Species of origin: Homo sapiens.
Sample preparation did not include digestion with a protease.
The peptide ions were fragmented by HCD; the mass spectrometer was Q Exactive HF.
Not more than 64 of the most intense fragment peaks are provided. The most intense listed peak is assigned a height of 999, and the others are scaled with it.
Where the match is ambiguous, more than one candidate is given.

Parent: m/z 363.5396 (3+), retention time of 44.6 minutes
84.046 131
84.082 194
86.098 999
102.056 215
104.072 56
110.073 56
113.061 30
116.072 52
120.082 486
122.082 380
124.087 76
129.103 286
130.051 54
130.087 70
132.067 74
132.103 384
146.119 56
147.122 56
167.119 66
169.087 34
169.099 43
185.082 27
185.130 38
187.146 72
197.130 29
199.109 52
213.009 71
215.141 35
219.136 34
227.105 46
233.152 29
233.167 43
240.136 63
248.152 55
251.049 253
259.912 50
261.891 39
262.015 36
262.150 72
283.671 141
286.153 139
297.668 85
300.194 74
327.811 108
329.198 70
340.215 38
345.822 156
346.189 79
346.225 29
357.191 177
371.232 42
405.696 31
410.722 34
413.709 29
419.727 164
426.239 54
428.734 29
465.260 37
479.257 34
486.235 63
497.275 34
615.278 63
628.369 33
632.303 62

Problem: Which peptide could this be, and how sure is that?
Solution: REAEEKLTL
How sure: secure

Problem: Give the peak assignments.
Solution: 132.103 y1, 233.152 y2, 286.153 b2, 357.191 b3, 486.235 b4, 615.278 b5, 428.734 b7++, 479.257 b8++, 215.141 y2-H2O, 419.727 b7-H2O++, 329.198 a3, 371.232 internal EKL, 84.046 E-H2O immonium, 84.082 K-NH3 immonium, 86.098 L/I immonium, 102.056 E immonium

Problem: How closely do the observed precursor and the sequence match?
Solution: The expected m/z is 363.5364, making the error +8.8 ppm.

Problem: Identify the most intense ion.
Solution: What appears at m/z 86.098 is L/I immonium, namely the immonium ion of leucine or isoleucine.

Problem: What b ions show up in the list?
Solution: b2, b3, b4, b5, b7 and b8.